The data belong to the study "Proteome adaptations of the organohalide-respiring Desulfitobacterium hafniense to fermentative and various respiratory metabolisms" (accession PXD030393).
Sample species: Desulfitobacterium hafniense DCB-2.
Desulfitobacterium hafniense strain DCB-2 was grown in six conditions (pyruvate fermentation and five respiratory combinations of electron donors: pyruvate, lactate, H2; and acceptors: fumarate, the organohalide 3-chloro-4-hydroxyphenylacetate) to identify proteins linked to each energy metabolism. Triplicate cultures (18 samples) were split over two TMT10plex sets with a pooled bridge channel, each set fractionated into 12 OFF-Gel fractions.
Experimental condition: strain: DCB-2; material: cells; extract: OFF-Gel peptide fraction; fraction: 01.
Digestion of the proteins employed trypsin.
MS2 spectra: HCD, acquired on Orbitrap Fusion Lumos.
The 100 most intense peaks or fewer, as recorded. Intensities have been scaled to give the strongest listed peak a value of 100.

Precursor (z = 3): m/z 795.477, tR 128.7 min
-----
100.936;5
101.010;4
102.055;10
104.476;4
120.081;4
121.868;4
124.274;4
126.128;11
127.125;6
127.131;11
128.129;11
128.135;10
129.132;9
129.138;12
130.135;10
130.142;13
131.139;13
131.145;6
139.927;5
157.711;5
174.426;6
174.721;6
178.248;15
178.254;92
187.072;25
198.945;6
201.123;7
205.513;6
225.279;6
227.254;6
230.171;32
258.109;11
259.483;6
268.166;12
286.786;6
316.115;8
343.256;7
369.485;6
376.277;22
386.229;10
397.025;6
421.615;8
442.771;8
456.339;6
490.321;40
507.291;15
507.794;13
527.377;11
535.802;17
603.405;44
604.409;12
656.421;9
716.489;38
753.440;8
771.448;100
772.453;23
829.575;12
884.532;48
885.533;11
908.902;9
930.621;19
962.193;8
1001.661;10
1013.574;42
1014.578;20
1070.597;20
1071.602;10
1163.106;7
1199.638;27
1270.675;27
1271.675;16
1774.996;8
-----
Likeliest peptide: [TMT6plex]-IIAEDIEGEALATLILNK[TMT6plex]
P(correct): 0.99
Modifications: a TMT 6/10/11-plex tag on the N-terminus and a TMT 6/10/11-plex tag on K18
Theoretical neutral mass: 2383.3980 Da
Intensity explained: 71%
Bond coverage: 17 of 17
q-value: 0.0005
Protein: Chaperonin GroEL (groEL, B8FNT7)
Location: 247-264
Organism: Desulfitobacterium hafniense
Cleavage: one end was not made by the enzyme
Ions assigned:
102.055  E immonium
126.128  reporter ion
127.125  reporter ion
127.131  reporter ion
128.129  reporter ion
128.135  reporter ion
129.132  reporter ion
129.138  reporter ion
130.135  reporter ion
130.142  reporter ion
131.139  reporter ion
131.145  reporter ion
187.072  internal EG
230.171  cleaved tag
258.109  internal GEA
316.115  internal AED
343.256  b_1
376.277  y_1
456.339  b_2
490.321  y_2
527.377  b_3
603.405  y_3
604.409  y_3 M+1
656.421  b_4
716.489  y_4
753.440  b_5-H2O
771.448  b_5
772.453  b_5 M+1
829.575  y_5
884.532  b_6
885.533  b_6 M+1
930.621  y_6
1001.661  y_7
1013.574  b_7
1014.578  b_7 M+1
1070.597  b_8
1071.602  b_8 M+1
1199.638  b_9
1270.675  b_10
1271.675  b_10 M+1